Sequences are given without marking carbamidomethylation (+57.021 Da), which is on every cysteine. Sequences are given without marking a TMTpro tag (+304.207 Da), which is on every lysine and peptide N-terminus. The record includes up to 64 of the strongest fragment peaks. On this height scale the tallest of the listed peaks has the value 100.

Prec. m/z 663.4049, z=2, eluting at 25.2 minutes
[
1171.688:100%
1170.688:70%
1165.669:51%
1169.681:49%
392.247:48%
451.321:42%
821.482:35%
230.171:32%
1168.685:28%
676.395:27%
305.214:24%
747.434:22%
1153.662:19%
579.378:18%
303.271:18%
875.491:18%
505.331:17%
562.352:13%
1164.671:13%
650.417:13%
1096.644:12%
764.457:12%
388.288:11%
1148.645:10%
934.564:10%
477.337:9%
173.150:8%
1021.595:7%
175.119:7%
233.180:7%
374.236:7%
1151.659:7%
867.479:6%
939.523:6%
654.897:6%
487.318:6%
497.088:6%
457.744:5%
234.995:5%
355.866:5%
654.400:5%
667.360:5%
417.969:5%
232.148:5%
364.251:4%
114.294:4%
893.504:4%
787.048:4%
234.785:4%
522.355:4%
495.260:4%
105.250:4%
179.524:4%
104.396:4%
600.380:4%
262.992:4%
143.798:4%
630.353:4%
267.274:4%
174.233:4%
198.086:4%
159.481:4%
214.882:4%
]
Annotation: 451.32 = y1 +K; 579.38 = y2 +Q; 650.42 = y3 +A; 764.46 = y4 +N; 821.48 = y5 +G; 934.56 = y6 +I; 392.25 = b1 +S; 505.33 = b2 +I; 562.35 = b3 +G; 676.40 = b4 +N; 747.43 = b5 +A; 875.49 = b6 +Q; 487.32 = b2-H2O; 364.25 = a1; 477.34 = a2; 654.40 = parent-H2O++; 654.90 = parent-NH3++; 305.21 = tag ion
Top candidate: SIGNAQK
ID confidence: near certain, 99%
Modified residues: only the fixed ones | Monoisotopic mass: 1324.7960 Da | Precursor mass error: -0.6 ppm | Matched intensity: 36% | Bond coverage: 6 of 6 | Protein match: PDZ and LIM domain protein 1 (PDLIM1, O00151) | Protein positions: 250-256 | Organism: Homo sapiens | Residues whose order the peaks leave open: none

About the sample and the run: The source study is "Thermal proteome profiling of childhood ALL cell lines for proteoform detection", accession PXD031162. The biological material was derived from Homo sapiens. Experimental condition: material: cells; health: childhood B cell precursor acute lymphoblastic leukemia; extract: soluble protein after heat treatment; fraction: 56. Enzymatic digestion was performed using trypsin. Fragmentation: HCD; instrument: Q Exactive HF.